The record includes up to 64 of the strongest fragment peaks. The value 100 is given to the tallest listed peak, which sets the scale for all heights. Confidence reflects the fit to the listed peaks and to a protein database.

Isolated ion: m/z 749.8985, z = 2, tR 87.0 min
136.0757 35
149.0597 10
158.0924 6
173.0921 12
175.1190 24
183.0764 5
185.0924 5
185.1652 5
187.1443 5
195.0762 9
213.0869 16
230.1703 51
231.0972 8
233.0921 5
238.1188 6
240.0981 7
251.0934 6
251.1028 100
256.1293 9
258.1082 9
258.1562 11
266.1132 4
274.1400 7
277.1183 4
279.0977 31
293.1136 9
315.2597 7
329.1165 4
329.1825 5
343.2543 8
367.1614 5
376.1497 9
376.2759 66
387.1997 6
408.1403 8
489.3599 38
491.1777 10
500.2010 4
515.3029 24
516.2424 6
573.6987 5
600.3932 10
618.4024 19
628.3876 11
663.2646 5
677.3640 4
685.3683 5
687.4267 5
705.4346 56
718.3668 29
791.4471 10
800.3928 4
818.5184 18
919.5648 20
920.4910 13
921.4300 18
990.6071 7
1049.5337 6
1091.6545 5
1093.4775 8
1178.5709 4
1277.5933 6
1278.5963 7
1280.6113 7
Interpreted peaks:
376.28 y1
489.36 y2
618.40 y3
705.43 y4
818.52 y5
919.56 y6
990.61 y7
1091.65 y8
279.10 b2
408.14 b3
600.39 y3-H2O
687.43 y4-H2O
491.18 b4-H2O
663.26 b6-H2O
251.10 a2
173.09 internal-TA
213.09 internal-ET-H2O
231.10 internal-ET
256.13 internal-TAT-H2O
274.14 internal-TAT
293.11 internal-YE
136.08 imm Y
230.17 cleaved tag
Best hit: DYETATLSEIK[+229.1629]
Confidence: 99%
Other possibilities: none in contention
Elemental formula: C63[13C]4H108N13[15N]O24; Mass error: +3.9 ppm; Matched intensity: 62%; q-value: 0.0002; Protein's organism: Mus musculus; Neutral mass: 1497.782 Da

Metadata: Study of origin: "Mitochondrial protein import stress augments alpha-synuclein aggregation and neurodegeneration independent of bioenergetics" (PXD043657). Source organism: Mus musculus. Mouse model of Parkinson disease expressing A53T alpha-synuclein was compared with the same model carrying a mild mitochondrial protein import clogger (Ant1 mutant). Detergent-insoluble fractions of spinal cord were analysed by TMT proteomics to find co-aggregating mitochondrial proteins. Sample details: material: spinal cord, Triton X-100 insoluble fraction; extract: 0.5% Triton X-100 insoluble fraction. Proteolysis: trypsin. The data come from Orbitrap Fusion Lumos.